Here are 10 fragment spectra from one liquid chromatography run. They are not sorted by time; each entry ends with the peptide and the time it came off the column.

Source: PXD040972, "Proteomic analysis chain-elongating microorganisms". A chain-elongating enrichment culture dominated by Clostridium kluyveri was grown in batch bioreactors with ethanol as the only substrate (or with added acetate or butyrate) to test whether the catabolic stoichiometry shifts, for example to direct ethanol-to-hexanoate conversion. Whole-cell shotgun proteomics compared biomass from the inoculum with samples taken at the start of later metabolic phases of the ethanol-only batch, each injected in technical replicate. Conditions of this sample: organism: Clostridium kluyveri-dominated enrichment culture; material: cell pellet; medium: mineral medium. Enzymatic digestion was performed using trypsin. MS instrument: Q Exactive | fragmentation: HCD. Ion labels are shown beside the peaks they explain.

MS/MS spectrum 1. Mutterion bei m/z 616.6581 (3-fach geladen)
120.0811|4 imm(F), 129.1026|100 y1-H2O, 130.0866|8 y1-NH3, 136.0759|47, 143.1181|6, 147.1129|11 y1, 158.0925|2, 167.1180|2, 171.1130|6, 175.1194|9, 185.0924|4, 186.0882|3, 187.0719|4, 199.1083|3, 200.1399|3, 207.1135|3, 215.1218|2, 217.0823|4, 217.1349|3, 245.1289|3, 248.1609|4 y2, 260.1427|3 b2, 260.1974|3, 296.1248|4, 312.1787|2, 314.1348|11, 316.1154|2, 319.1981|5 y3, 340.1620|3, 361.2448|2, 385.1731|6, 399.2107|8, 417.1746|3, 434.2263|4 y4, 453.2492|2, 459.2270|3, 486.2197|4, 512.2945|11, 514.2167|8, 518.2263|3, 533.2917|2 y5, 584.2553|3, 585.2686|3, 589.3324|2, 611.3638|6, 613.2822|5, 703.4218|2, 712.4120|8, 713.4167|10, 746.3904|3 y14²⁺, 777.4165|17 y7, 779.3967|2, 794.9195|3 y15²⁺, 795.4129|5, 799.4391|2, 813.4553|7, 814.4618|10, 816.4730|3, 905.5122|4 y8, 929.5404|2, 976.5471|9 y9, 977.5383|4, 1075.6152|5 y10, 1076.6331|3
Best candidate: MKPTDAEVAKPFVDATK
How sure: 99%
RT (min): 52.7

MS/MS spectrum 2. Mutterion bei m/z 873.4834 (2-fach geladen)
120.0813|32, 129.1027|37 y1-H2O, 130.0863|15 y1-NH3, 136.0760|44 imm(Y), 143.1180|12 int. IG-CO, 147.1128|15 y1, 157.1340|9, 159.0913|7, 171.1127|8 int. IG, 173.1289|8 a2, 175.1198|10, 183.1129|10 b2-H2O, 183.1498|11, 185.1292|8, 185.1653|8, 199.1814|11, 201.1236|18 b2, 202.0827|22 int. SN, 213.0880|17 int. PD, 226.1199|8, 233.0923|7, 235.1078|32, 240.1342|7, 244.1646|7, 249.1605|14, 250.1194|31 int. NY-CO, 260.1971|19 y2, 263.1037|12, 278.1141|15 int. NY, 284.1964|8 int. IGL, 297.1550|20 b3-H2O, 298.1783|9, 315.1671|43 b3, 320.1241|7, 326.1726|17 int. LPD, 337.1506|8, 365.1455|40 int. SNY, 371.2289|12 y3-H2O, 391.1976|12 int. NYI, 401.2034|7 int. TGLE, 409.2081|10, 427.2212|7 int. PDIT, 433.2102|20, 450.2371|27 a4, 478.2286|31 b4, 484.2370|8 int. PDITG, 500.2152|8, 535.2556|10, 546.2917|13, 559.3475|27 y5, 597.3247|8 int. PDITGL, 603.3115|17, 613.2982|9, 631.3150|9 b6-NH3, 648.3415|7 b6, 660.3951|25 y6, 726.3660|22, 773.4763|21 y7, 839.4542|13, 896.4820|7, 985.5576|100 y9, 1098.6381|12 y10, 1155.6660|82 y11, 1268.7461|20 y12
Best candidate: ISNYIGLPDITGLELK
How sure: 90%
RT (min): 113.2

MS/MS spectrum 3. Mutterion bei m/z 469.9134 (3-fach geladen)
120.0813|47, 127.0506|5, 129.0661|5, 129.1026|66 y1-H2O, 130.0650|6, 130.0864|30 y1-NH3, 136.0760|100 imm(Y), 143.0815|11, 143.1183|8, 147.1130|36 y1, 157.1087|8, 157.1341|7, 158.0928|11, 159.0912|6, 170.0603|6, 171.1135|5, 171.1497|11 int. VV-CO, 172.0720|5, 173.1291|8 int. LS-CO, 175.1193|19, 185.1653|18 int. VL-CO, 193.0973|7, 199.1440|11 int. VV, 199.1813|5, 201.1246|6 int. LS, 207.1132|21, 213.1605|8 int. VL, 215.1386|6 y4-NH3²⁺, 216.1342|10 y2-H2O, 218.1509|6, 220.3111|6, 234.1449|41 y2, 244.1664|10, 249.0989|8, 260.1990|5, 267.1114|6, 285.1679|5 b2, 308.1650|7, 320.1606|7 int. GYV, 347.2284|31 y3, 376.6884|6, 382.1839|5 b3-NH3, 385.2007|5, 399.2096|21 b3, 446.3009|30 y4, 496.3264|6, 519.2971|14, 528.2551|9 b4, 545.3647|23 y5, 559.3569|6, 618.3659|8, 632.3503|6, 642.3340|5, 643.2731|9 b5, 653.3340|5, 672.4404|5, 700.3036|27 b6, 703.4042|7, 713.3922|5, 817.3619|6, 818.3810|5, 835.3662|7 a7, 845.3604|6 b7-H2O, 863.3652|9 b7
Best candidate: RQNEDGYVVLSK
How sure: 99%
RT (min): 29.3

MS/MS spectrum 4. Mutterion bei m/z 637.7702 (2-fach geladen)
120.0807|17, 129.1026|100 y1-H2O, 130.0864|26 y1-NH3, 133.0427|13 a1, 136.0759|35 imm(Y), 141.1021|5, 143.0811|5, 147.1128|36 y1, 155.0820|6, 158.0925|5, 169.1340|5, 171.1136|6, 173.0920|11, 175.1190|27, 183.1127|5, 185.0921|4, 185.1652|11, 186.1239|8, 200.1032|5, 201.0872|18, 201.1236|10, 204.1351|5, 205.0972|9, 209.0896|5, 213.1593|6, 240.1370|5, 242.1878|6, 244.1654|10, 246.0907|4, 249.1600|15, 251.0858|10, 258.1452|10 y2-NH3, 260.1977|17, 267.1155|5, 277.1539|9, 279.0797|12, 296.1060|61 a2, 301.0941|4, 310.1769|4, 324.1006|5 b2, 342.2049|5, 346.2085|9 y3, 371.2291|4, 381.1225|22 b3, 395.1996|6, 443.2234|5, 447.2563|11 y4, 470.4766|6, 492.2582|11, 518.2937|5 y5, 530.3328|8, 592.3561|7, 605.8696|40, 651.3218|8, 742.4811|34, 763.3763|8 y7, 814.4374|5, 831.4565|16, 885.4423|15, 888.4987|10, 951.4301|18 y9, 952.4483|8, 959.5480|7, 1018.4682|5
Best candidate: C[Carbamidomethyl]YGMNMATAQK
How sure: 99%
RT (min): 38.5

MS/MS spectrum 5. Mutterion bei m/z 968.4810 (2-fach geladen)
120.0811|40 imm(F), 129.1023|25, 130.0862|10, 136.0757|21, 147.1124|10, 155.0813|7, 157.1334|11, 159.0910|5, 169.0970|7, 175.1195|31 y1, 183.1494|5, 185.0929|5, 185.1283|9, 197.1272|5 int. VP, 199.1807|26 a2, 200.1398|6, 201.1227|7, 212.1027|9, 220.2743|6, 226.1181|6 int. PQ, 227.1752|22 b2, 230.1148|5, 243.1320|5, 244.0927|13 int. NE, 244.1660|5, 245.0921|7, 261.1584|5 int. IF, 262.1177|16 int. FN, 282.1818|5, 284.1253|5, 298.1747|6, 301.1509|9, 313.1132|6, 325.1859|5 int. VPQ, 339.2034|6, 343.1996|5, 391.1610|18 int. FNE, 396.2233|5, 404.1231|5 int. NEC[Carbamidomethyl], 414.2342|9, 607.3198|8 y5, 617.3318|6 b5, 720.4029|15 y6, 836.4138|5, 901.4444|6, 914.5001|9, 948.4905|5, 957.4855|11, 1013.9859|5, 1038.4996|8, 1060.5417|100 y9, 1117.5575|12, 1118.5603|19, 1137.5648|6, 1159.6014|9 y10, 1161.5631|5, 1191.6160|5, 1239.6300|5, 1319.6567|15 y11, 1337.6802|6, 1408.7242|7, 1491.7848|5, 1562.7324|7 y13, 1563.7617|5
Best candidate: IIFNEC[Carbamidomethyl]VPQDLGFIDR
How sure: 99%
RT (min): 110.6

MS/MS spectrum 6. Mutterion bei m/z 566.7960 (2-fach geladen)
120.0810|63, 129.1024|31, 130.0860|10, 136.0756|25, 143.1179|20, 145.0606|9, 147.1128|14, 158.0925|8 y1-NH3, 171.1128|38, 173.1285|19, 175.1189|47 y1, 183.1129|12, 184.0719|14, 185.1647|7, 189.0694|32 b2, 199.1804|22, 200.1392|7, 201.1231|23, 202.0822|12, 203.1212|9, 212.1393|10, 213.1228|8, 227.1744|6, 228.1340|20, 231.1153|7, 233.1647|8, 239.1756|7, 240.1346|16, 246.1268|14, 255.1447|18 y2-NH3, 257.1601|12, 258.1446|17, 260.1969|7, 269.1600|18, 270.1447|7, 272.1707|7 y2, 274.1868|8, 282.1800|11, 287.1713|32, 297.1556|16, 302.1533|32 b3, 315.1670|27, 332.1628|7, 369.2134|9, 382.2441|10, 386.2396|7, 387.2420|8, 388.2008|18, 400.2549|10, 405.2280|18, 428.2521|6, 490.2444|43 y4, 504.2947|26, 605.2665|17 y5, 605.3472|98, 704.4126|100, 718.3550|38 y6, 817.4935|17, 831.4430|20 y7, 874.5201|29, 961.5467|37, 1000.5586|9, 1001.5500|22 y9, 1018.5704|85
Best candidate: MGLILDMSPR
How sure: 99%
RT (min): 86.7

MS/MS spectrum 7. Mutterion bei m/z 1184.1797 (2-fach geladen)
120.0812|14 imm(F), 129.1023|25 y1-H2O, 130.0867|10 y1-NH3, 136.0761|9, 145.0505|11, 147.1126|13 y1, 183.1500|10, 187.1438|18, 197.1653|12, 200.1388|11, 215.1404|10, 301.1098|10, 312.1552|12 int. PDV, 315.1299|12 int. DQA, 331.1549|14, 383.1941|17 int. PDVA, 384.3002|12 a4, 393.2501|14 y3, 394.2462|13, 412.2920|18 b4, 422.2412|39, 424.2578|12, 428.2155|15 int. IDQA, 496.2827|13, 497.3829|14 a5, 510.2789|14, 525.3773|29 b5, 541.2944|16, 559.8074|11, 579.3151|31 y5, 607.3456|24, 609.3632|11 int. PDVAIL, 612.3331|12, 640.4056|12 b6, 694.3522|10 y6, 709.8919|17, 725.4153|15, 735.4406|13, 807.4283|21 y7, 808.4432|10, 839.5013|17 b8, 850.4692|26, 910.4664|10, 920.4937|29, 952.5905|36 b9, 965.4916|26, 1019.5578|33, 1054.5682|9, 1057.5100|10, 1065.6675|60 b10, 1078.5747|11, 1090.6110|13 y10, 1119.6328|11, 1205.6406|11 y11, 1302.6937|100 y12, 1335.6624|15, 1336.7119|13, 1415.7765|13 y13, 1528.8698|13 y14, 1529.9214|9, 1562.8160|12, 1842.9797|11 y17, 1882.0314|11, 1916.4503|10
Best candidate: KVALIDQALIPDVAILDADFVK
How sure: 99%
RT (min): 121.6

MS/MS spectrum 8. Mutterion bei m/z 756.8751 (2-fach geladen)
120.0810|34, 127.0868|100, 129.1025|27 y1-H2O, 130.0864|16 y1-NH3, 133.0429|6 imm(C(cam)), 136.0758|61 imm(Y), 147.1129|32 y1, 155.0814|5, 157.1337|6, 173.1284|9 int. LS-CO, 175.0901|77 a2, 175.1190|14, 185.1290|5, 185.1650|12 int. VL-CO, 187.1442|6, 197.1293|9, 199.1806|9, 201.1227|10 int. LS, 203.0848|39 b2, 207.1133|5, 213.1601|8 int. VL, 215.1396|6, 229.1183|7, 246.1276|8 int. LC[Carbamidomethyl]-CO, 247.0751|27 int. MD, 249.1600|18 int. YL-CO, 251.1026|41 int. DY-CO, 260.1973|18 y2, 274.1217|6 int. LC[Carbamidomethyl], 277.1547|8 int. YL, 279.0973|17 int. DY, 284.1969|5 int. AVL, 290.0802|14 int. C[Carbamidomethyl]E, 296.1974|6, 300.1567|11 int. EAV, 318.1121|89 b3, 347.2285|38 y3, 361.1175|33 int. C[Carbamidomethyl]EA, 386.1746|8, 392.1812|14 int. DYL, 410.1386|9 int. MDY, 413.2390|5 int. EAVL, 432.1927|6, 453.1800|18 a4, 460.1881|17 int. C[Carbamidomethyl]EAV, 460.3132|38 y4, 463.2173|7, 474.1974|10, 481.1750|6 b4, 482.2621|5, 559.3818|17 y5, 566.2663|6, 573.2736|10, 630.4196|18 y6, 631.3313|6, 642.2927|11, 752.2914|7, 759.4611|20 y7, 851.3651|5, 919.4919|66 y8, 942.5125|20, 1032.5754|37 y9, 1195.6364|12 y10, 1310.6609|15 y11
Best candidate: AMDYLC[Carbamidomethyl]EAVLSLK
How sure: 99%
RT (min): 110.5

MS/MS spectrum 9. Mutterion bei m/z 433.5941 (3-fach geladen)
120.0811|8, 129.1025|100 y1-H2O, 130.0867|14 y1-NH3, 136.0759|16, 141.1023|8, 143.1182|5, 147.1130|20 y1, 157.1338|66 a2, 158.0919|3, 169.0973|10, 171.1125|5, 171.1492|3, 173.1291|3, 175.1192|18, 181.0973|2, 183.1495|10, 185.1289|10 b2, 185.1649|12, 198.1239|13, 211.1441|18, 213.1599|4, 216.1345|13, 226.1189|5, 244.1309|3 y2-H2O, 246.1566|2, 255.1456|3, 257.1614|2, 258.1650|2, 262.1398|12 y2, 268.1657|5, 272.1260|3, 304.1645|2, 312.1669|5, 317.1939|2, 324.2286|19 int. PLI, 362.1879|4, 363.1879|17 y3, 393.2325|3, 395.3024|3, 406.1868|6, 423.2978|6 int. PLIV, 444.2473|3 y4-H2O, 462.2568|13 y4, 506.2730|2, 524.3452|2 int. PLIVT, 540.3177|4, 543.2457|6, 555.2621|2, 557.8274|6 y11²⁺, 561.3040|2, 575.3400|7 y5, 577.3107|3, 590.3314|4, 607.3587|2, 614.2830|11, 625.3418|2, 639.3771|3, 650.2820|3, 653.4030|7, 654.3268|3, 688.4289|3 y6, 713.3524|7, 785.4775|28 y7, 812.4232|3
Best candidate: ALGGSKPLIVTDK
How sure: 99%
RT (min): 32.3

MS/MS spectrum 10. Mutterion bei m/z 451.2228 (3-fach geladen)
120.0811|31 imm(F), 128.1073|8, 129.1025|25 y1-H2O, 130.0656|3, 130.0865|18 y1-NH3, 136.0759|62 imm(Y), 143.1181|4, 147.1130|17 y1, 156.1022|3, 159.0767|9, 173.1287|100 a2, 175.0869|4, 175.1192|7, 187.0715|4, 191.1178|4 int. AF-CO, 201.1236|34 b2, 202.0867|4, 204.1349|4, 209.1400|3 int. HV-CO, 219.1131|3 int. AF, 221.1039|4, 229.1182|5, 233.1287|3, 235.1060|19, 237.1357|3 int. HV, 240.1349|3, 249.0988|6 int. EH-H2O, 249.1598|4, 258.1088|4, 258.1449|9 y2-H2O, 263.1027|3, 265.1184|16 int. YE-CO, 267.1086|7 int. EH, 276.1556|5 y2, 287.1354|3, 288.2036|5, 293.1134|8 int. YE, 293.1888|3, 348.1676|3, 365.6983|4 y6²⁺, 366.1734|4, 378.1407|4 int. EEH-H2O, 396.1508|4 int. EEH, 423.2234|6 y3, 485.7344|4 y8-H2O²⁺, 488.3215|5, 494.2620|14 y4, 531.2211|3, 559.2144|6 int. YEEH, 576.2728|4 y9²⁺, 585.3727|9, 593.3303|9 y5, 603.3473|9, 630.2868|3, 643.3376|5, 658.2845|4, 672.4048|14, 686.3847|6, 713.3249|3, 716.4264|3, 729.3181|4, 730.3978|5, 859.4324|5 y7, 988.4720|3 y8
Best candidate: SLYEEHVAFEK
How sure: 99%
RT (min): 48.5